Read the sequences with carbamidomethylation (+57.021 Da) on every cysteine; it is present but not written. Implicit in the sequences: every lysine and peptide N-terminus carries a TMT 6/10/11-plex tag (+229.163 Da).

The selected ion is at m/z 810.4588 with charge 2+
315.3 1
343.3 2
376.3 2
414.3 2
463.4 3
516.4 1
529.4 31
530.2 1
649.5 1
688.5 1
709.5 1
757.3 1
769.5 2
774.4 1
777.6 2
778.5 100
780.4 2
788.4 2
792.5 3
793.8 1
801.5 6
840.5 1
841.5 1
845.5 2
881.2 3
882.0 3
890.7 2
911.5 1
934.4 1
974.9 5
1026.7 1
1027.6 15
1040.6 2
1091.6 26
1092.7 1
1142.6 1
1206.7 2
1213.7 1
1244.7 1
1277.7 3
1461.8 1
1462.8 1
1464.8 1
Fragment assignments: y1+ +K 376.3; y8+ 1091.6; y10+ +AD 1277.7; b3+ +IAD 529.4; b6+ +PTL 840.5; b8+ +AE 1040.6; b10+ +M[Oxidation]G 1244.7; parent-H2O++ 801.5; y8+ isotope 1092.7
Proposed sequence: IADPTLAEM[Oxidation]GK (confidence 0.99)
Formula: C65[13C]8H124N14[15N]2O22S
Theoretical neutral mass: 1618.9006 Da
Error: +1.5 ppm
Explained intensity: 30%
Bonds covered: 5 of 10
Neutral mass: 1618.903 Da

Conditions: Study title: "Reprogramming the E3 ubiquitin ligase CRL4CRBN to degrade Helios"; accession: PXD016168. Organism: Homo sapiens. Peptides were generated by digestion with trypsin. MS2 spectra: CID, acquired on Orbitrap Fusion Lumos. Low-resolution MS/MS; allow 0.5 m/z on fragment masses.